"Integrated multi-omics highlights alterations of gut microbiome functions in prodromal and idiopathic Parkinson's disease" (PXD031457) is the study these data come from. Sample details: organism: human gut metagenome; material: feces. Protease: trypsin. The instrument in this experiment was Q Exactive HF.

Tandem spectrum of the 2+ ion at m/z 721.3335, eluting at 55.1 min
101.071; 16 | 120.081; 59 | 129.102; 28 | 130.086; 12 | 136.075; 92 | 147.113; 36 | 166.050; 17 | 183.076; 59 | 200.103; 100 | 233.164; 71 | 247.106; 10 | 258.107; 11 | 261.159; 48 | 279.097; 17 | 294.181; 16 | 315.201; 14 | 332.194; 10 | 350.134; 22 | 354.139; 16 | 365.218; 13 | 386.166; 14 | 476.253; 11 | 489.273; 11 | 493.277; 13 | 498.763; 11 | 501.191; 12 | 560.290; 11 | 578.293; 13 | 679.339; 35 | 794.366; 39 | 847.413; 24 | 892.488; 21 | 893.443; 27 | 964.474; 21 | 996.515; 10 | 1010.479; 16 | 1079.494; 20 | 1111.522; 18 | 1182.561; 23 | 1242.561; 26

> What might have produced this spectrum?
AQYDAVDGEQAFK (prob. 99%)

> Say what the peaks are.
147.11  y1 +K
294.18  y2 +F
365.22  y3 +A
493.28  y4 +Q
679.34  y6 +GE
794.37  y7 +D
893.44  y8 +V
964.47  y9 +A
1079.49  y10 +D
1242.56  y11 +Y
200.10  b2 +AQ
129.10  y1-18
130.09  y1-17
476.25  y4-17
183.08  b2-17
258.11  EQ internal
279.10  YD internal
350.13  YDA internal
386.17  GEQA internal
101.07  immonium Q
120.08  immonium F
136.08  immonium Y